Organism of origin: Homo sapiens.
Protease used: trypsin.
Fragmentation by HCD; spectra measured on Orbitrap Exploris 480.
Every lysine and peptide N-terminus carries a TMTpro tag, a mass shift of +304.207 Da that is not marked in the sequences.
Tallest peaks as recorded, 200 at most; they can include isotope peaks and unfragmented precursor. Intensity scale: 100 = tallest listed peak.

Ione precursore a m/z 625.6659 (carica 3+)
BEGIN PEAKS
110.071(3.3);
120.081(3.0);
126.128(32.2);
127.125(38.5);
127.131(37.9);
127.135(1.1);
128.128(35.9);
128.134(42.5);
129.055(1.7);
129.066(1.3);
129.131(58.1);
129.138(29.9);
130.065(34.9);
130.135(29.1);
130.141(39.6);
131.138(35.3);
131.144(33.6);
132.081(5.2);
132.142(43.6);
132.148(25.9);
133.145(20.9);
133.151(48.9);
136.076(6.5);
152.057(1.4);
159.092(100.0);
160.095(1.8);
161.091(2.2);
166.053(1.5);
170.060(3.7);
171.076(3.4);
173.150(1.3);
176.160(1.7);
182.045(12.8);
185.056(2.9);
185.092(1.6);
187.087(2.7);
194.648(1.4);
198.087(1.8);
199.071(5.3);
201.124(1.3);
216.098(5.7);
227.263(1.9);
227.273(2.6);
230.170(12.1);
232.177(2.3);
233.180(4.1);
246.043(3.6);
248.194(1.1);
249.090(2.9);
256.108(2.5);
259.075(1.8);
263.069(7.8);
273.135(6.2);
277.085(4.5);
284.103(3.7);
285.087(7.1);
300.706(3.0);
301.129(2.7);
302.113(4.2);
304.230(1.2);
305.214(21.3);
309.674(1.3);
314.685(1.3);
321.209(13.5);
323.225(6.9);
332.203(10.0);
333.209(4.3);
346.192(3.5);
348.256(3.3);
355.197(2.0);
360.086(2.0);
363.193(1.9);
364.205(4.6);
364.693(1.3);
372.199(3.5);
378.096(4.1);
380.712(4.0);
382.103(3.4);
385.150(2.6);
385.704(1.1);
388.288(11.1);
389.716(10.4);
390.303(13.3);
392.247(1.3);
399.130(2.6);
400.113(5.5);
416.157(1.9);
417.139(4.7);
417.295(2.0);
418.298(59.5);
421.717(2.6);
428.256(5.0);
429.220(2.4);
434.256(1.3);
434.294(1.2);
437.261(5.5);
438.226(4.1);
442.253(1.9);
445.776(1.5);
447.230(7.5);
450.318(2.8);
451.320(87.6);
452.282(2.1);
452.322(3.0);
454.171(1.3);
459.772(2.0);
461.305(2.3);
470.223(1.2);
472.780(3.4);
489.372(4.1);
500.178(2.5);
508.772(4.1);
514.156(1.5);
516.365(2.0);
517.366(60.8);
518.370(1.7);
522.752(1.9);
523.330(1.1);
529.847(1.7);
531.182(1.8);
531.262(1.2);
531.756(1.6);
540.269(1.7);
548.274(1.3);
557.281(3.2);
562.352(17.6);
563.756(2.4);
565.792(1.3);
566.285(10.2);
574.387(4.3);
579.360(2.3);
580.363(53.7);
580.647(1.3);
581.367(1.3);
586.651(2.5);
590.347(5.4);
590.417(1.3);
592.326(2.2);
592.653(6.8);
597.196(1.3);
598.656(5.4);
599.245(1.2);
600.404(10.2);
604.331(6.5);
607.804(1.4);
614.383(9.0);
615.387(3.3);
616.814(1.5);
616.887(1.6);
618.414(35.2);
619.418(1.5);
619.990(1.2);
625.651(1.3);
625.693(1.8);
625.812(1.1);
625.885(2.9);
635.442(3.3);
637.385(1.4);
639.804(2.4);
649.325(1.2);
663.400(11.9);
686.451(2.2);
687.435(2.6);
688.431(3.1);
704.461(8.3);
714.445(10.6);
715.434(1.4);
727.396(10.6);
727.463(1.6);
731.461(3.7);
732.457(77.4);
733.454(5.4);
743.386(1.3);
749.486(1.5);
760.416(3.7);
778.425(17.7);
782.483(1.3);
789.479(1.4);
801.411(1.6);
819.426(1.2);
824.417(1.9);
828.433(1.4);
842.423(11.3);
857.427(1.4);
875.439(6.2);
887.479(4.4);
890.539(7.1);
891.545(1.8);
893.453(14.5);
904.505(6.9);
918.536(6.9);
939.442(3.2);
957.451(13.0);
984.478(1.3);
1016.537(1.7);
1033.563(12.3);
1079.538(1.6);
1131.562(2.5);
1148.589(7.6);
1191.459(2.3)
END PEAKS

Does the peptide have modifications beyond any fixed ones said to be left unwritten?
Yes. Modification list: oxidation on M9.

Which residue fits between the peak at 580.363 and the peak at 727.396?
The residue matching the gap of 147.033 is methionine (M) with oxidation, residue mass 147.035.

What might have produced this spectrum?
GLVTGWDDM(+15.99)EK
Est. probability: 95%

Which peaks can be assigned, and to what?
| m/z | ion |
|---|---|
| 126.128 | reporter ion |
| 127.125 | reporter ion |
| 127.131 | reporter ion |
| 127.135 | reporter ion |
| 128.128 | reporter ion |
| 128.134 | reporter ion |
| 129.131 | reporter ion |
| 129.138 | reporter ion |
| 130.135 | reporter ion |
| 130.141 | reporter ion |
| 131.138 | reporter ion |
| 131.144 | reporter ion |
| 132.142 | reporter ion |
| 132.148 | reporter ion |
| 133.145 | reporter ion |
| 133.151 | reporter ion |
| 159.092 | Imm-W |
| 160.095 | Imm-W isotope |
| 201.124 | VT internal |
| 249.090 | M(+15.99)E-CO internal |
| 259.075 | M(+15.99)E-H2O internal |
| 263.069 | DM(+15.99) internal |
| 277.085 | M(+15.99)E internal |
| 302.113 | WD internal |
| 305.214 | intact tag |
| 332.203 | y3-CH4SO++ |
| 355.197 | y3-H2O++ |
| 364.205 | y3++ |
| 378.096 | DDM(+15.99) internal |
| 389.716 | y4-CH4SO++ |
| 417.139 | WDD internal |
| 421.717 | y4++ |
| 434.294 | y1-NH3+ |
| 451.320 | y1+ |
| 452.322 | y1+ isotope |
| 470.223 | y5-H2O++ |
| 562.352 | y2-H2O+ |
| 563.756 | y6-NH3++ |
| 574.387 | b3+ |
| 580.363 | y2+ |
| 581.367 | y2+ isotope |
| 604.331 | precursor-CH4SO+++ |
| 619.990 | precursor-NH3+++ |
| 663.400 | y3-CH4SO+ |
| 704.461 | a5+ |
| 714.445 | b5-H2O+ |
| 727.396 | y3+ |
| 732.457 | b5+ |
| 733.454 | b5+ isotope |
| 778.425 | y4-CH4SO+ |
| 824.417 | y4-H2O+ |
| 842.423 | y4+ |
| 890.539 | a6+ |
| 891.545 | a6+ isotope |
| 893.453 | y5-CH4SO+ |
| 918.536 | b6+ |
| 939.442 | y5-H2O+ |
| 957.451 | y5+ |
| 1033.563 | b7+ |
| 1079.538 | y6-CH4SO+ |
| 1148.589 | b8+ |